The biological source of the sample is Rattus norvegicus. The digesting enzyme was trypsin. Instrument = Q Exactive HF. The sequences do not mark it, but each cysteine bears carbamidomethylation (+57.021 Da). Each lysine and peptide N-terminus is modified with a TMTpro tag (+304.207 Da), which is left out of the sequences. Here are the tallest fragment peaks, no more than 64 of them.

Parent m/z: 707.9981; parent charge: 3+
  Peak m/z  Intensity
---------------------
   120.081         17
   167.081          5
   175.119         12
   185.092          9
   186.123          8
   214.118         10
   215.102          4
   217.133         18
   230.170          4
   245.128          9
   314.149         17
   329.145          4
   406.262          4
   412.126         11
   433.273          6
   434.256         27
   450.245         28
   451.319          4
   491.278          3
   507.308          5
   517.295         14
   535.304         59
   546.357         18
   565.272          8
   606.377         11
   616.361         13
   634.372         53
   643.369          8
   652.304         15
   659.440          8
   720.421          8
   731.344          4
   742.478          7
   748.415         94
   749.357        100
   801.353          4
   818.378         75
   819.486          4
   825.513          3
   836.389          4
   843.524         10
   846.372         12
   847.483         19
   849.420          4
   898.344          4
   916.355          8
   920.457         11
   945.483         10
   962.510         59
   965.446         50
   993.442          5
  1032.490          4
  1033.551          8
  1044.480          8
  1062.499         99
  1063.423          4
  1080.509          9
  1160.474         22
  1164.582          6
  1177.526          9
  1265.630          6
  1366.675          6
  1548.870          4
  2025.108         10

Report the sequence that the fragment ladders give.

Charge 3+ and m/z 707.9981 put the neutral mass of the precursor at 2120.972 Da.

Series: y; read from: C-terminus; start: water plus a proton (19.018):
y1 175.119: +156.101 = R
y3 450.245: +275.126 = a gap, perhaps F + Q
y4 565.272: +115.027 = D
y5 652.304: +87.032 = S
y6 749.357: +97.053 = P
y7 916.355: +166.998 = S(+79.97)
y8 1063.423: +147.068 = F
y9 1160.474: +97.051 = P
Taking the last y ion from MH+ leaves 961.51 = a gap, not read here

b series, N-terminal end first, starting from the mass of a proton (1.007):
b1 434.256: +433.249 = E with the terminal +304.21
b2 535.304: +101.048 = T
b3 634.372: +99.068 = V
b4 748.415: +114.043 = N
b5 847.483: +99.068 = V
b6 962.510: +115.027 = D

Together the steps give ETVNVDPFS[+79.9663]PSD(275.126 Da)R, with each open stretch written as its mass.

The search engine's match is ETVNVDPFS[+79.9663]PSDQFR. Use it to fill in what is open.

Gap 275.126 -> QF (275.127)
Peptide mass: 2120.974 Da (calculated).

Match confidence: 99%
Identified fragments:
  120.08 imm(F)
  167.08 int(PS-H2O)
  175.12 y(1)
  185.09 int(PS)
  186.12 int(VN-CO)
  214.12 int(VN)
  215.10 int(VD)
  217.13 int(PF-CO)
  245.13 int(PF)
  329.15 int(NVD)
  406.26 a(1)
  412.13 int(PFS[+79.9663])
  434.26 b(1)
  450.25 y(3)
  507.31 a(2)
  517.30 b(2)-H2O
  535.30 b(2)
  565.27 y(4)
  606.38 a(3)
  616.36 b(3)-H2O
  634.37 b(3)
  652.30 y(5)
  720.42 a(4)
  731.34 y(6)-H2O
  748.42 b(4)
  749.36 y(6)
  818.38 y(7)-H3PO4
  819.49 a(5)
  847.48 b(5)
  898.34 y(7)-H2O
  916.36 y(7)
  945.48 b(6)-NH3
  962.51 b(6)
  965.45 y(8)-H3PO4
  1062.50 y(9)-H3PO4
  1063.42 y(8)
  1160.47 y(9)
  1177.53 y(10)-H3PO4